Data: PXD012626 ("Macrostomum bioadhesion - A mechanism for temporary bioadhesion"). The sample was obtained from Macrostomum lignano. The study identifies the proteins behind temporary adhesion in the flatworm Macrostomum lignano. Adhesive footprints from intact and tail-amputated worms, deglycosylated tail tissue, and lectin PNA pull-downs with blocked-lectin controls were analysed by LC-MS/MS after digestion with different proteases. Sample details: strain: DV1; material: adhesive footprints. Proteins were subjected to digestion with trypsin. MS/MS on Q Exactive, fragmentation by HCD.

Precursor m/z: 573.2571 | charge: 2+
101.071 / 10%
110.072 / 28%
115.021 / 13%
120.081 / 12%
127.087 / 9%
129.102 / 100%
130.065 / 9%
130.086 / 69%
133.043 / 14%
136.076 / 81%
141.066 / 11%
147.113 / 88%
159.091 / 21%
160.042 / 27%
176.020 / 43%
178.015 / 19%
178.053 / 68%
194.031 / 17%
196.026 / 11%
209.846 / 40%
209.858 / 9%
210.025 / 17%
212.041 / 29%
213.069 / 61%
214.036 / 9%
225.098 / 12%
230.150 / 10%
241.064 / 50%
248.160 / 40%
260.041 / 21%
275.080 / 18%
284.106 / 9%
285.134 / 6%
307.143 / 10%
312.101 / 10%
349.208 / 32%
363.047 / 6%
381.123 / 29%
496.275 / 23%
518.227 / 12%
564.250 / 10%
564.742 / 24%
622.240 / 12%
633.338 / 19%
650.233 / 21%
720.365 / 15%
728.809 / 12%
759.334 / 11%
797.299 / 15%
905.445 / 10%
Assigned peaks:
ion	m/z
imm H	110.072
imm F	120.081
y1-H2O	129.102
y1-NH3	130.086
y1	147.113
a2	213.069
int. SH	225.098
y2-H2O	230.150
b2	241.064
y2	248.160
a3	284.106
int. HF	285.134
b3	312.101
y3	349.208
y4	496.275
precursor-H2O++	564.250
precursor-NH3++	564.742
a6	622.240
y5	633.338
b6	650.233
y6	720.365
b7	797.299
y8	905.445
Suggested sequence: C(pyrocam)PANSHFTTK
Match probability: 0.75
Lower-ranked matches: another sequence or form 0.25